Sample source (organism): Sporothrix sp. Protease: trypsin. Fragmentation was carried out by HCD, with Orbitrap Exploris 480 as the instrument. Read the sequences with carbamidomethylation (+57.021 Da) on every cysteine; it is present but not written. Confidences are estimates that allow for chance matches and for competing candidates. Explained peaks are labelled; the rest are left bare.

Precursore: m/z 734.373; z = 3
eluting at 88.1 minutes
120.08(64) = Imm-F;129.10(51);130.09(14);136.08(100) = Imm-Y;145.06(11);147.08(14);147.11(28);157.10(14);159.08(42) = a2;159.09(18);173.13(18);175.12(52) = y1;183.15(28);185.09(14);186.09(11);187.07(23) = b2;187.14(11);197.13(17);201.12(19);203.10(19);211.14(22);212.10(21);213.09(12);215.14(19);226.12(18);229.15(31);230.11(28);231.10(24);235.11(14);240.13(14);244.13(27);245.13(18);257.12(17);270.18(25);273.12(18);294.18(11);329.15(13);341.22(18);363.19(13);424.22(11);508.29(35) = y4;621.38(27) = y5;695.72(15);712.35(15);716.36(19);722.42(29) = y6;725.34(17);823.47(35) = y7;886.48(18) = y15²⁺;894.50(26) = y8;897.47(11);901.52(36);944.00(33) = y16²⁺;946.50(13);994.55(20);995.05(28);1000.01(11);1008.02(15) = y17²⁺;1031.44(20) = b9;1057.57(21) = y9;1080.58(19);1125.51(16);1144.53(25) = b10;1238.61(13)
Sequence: DAQDSNRPFIYATTIGLYR 0.99
PTMs: none; Elemental formula: C98H149N27O31; Theoretical neutral mass: 2200.0913 Da; Matched intensity: 39%; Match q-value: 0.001; Protein: Cullin family profile domain-containing protein (SEPCBS119000_004311, A0ABP0DVG4); Neutral mass: 2200.097 Da